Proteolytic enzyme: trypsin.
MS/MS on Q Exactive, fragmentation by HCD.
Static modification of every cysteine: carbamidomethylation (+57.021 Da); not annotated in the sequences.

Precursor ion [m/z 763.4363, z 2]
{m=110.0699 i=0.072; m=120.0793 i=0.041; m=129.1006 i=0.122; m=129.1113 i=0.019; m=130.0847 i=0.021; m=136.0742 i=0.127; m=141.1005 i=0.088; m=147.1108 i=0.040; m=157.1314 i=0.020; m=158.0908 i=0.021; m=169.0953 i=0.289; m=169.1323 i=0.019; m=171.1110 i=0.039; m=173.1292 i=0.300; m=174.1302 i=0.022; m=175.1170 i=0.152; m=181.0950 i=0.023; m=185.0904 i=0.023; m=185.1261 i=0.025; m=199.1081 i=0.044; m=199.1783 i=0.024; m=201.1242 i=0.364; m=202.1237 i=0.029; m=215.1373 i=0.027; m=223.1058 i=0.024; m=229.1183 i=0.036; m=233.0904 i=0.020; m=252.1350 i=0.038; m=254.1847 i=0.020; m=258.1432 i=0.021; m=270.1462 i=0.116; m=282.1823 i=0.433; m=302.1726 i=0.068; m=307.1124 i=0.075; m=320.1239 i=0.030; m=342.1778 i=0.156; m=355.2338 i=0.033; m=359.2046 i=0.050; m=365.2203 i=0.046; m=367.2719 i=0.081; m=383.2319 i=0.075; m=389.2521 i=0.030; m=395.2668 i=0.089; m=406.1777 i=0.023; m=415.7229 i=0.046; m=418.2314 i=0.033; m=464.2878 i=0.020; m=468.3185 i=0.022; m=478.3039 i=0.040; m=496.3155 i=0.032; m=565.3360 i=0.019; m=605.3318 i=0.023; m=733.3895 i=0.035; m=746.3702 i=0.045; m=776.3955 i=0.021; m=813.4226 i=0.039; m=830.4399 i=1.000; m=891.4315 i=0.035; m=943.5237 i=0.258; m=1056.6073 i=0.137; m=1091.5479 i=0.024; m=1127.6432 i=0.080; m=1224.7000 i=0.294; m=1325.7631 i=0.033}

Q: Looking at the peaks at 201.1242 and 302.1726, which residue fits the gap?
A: Subtraction gives 101.0484, which matches the residue mass of threonine (T) (101.0477).

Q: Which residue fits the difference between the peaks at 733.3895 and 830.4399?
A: Delta = 97.0504; match: proline (P) (residue mass 97.0528).

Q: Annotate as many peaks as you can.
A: 830.4399: y7; 282.1823: int. PAL; 201.1242: b2; 173.1292: a2; 1224.7000: y11; 943.5237: y8; 175.1170: y1; 1056.6073: y9; 270.1462: int. TPA; 395.2668: int. PALL; 1127.6432: y10; 383.2319: int. TPAL; 302.1726: b3; 415.7229: y7++; 199.1081: int. TP; 252.1350: int. TPA-H2O; 733.3895: y6; 389.2521: y3; 174.1302: a2 isotope; 158.0908: y1-NH3; 565.3360: b6-H2O

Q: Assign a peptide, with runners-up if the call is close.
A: TVTPALLPSQETLR (prob. 0.99)

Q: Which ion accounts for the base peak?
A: At m/z 830.4399: y7, corresponding to the last 7 residues (PSQETLR), charge 1+.

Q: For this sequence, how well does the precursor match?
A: The calculated m/z is 763.4329, so the error is +4.5 ppm.